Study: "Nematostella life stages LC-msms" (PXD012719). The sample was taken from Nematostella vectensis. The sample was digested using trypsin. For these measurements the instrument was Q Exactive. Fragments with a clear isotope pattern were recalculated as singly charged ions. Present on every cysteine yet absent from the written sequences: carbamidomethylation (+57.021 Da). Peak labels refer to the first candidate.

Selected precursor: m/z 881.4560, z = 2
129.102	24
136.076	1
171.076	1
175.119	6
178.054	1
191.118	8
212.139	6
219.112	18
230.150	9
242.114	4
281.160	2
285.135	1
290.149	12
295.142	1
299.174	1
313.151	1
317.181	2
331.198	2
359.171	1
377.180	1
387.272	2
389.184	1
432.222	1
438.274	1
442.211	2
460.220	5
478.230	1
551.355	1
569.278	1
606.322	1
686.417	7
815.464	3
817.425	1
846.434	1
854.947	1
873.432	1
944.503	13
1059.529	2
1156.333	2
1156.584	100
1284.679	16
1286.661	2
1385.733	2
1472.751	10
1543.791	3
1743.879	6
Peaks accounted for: 175.12 y(1) +R | 387.27 y(3) +IV | 686.42 y(6) +GIE | 815.46 y(7) +E | 944.50 y(8) +E | 1059.53 y(9) +D | 1156.58 y(10) +P | 1284.68 y(11) +K | 1385.73 y(12) +T | 1472.75 y(13) +S | 1543.79 y(14) +A | 219.11 b(2) +AF | 290.15 b(3) +A | 377.18 b(4) +S | 478.23 b(5) +T | 606.32 b(6) +K | 359.17 b(4)-H2O | 460.22 b(5)-H2O | 191.12 a(2) | 212.14 internal TK-H2O | 230.15 internal TK | 317.18 internal STK
Best hit: AFASTKPDEEGIEIVR, probability 99%
Mods: none
Chemical formula: C77H124N20O27
Calculated mass: 1760.8945 Da
Intensity explained: 78%
Bond coverage: 11 of 15
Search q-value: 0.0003
Protein: Ig-like domain-containing protein (NEMVEDRAFT_v1g246644, A7SPS1)
Protein positions: 252-267